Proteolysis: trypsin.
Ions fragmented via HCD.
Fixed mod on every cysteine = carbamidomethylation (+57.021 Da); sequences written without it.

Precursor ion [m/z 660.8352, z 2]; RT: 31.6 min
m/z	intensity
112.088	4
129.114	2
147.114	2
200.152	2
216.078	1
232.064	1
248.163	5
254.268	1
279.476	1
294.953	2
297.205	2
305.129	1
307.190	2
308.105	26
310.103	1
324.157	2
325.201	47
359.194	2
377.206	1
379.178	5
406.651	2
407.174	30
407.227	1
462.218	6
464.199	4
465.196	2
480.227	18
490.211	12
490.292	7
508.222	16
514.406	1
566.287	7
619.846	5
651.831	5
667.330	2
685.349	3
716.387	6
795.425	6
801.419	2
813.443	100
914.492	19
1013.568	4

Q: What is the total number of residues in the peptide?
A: It contains 11 residues.

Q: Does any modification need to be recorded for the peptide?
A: No modifications to list.

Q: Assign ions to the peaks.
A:
147.114,y1 +K
248.163,y2 +T
377.206,y3 +E
490.292,y4 +L
716.387,y6 +PE
813.443,y7 +P
407.227,y7^2
914.492,y8 +T
1013.568,y9 +V
308.105,b2 +FC
407.174,b3 +V
508.222,b4 +T
359.194,y3-H2O
795.425,y7-H2O
490.211,b4-H2O
379.178,a3
480.227,a4
651.831,prec-H2O^2
324.157,int. PPE
566.287,int. PPELE
667.330,int. PPELET

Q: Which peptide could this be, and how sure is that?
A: FCVTPPELETK
Chance of being right: 0.99